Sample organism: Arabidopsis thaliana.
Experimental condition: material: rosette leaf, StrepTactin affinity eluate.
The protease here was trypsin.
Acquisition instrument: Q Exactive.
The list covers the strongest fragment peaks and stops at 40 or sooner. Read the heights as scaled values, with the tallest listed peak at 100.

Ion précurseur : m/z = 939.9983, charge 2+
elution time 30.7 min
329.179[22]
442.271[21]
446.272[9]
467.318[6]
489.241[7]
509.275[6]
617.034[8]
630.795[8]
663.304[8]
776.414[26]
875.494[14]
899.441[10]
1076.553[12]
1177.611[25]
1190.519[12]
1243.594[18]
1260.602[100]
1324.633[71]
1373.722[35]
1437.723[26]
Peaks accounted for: 329.18 [b_3+], 442.27 [b_4+], 776.41 [y_7+], 875.49 [y_8+], 1076.55 [y_10+], 1177.61 [y_11+], 1324.63 [y_12+], 1373.72 [y_13-CH4SO+], 1437.72 [y_13+]
Possible sequences:
1) NTLLIM(+15.99)TSNVGSSVIE(+57.02)K (0.30)
2) NTLLIM(+15.99)TSNVGSSVIEK(+57.02) (0.10)
Same sequence; the site is what is uncertain.
Measured neutral mass: 1877.982 Da